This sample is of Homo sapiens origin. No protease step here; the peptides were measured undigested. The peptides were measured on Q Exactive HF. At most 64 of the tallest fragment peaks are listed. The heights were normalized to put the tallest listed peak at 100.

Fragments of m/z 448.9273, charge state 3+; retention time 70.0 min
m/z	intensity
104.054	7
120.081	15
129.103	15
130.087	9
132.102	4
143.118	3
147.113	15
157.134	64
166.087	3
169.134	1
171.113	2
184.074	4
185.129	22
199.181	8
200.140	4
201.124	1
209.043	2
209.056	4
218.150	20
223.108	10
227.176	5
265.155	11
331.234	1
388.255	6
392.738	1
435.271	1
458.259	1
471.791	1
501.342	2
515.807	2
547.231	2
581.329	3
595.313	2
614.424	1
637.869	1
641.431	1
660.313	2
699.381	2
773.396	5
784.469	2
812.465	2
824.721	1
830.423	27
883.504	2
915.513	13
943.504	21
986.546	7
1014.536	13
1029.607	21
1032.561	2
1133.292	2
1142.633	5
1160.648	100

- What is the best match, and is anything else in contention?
  AIMSGRDLIGIAK
Assignment confidence: very strong, 99%

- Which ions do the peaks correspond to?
  147.113 [y_1+]; 218.150 [y_2+]; 331.234 [y_3+]; 388.255 [y_4+]; 501.342 [y_5+]; 614.424 [y_6+]; 471.791 [y_9++]; 1029.607 [y_10+]; 1160.648 [y_11+]; 185.129 [b_2+]; 1014.536 [b_10+]; 129.103 [y_1-H2O+]; 130.087 [y_1-NH3+]; 200.140 [y_2-H2O+]; 201.124 [y_2-NH3+]; 1142.633 [y_11-H2O+]; 157.134 [a_2+]; 986.546 [a_10+]; 143.118 [int IG-CO]; 171.113 [int IG]; 199.181 [int LI-CO]; 227.176 [int LI]; 104.054 [immonium M]

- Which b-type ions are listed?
  b2 and b10.

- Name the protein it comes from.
  Probable ATP-dependent RNA helicase DDX46 (DDX46, Q7L014), residues 405 to 417.

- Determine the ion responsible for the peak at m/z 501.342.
  That's y_5+ at m/z 501.342, in other words the last 5 residues (IGIAK), charge 1+.